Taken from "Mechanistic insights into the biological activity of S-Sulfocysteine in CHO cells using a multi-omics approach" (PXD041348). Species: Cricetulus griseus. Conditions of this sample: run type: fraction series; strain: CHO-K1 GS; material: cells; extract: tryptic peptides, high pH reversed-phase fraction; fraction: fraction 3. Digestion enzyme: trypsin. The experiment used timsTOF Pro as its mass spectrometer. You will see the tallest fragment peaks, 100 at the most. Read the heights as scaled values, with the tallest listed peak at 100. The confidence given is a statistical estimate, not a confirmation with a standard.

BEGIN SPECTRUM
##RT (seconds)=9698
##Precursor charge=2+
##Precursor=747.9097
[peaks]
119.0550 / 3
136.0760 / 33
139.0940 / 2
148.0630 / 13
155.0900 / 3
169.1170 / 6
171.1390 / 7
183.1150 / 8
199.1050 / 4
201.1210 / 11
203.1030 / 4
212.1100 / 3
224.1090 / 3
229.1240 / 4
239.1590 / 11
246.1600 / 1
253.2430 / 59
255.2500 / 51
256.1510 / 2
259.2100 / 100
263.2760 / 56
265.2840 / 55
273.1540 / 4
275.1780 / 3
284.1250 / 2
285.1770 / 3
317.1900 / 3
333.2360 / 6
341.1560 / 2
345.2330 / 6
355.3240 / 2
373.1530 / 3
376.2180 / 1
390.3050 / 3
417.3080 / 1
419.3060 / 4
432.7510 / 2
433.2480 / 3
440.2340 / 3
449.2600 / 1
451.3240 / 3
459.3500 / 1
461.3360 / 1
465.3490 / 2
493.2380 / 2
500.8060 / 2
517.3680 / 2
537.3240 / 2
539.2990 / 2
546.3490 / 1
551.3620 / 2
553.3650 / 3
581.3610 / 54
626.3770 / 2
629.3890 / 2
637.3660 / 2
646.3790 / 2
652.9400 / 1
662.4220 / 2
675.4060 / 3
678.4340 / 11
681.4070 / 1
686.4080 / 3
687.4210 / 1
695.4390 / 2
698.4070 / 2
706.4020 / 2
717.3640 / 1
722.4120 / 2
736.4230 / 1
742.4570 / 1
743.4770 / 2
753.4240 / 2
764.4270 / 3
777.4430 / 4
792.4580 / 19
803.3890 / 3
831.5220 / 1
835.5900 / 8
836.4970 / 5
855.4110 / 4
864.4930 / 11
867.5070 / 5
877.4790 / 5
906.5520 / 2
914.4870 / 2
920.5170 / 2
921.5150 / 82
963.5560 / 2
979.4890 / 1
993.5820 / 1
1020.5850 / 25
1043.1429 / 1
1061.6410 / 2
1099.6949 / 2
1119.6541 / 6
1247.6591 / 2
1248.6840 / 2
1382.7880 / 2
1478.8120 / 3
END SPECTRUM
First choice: [TMTpro]-LYPWGVVEVE
How sure: 99%
Other candidates: nothing close
Mods: a TMTpro tag on the N-terminus; Elemental formula: C66[13C]7H108N12[15N]2O19; Intensity explained: 29%; Bonds covered: 7 of 9; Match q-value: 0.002; Source protein: Septin (Septin2, A0A8C2LWT2); Position in protein: 257-266; Termini: one end was not made by the enzyme; Residues the ladder does not order: L1-Y2, P3-W4
Peak annotations: 921.5150: b5, 581.3610: b2, 136.0760: immonium Y, 1020.5850: b6, 148.0630: y1, 864.4930: b4, 1119.6541: b7, 836.4970: a4, 553.3650: a2, 390.3050: a1, 539.2990: internal PWGVV, 1248.6840: b8